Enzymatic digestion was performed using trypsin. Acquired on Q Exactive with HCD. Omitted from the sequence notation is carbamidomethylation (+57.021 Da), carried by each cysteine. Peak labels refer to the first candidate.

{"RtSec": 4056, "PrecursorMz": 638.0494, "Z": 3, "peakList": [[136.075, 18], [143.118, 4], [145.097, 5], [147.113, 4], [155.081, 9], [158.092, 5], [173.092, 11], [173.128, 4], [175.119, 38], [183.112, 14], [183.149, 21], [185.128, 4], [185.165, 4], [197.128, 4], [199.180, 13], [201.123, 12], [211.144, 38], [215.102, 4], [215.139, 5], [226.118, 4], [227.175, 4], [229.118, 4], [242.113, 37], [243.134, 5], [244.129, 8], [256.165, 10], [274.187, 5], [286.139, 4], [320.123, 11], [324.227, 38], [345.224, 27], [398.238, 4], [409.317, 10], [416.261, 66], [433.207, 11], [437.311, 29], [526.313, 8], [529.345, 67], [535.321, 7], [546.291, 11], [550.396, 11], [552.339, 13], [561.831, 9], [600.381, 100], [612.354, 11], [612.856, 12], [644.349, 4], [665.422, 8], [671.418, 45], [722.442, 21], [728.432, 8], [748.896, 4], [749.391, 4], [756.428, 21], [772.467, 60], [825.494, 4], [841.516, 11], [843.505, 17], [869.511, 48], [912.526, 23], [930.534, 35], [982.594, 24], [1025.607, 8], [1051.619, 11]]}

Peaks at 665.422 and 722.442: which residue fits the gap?
The residue matching the gap of 57.020 is glycine (G), residue mass 57.021.

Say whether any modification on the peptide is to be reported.
None.

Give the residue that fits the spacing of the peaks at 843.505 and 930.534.
Gap of 87.029 observed, consistent with residue mass 87.032 for serine (S).

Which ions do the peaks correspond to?
ion	m/z
y1	175.119
y2	274.187
y3	345.224
y4	416.261
y5	529.345
y6	600.381
y7	671.418
y8	772.467
y9	843.505
y10	930.534
b2	211.144
b3	324.227
b4	437.311
b5	550.396
b6	665.422
b7	722.442
b8	869.511
b9	982.594
y1-NH3	158.092
y9-H2O	825.494
y10-H2O	912.526
y11-H2O	1025.607
b10-H2O	1051.619
a2	183.149
a4	409.317
a8	841.516
int AT-CO	145.097
int AT-H2O	155.081
int AT	173.092
int IS-CO	173.128
int IS-H2O	183.112
int AL	185.128
int IL-CO	199.180
int IS	201.123
int ATA-H2O	226.118
int IL	227.175
int ID	229.118
int ATA	244.129
int AAL	256.165
int IDG	286.139
int DGF	320.123
int IDGF	433.207
int PILID	552.339

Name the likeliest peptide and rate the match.
1) IPILIDGFISATAALAAVR (confidence 0.99)

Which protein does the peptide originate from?
Nicotinate-nucleotide--dimethylbenzimidazole phosphoribosyltransferase (cobT, A3DF00, Acetivibrio thermocellus), residues 256 to 274.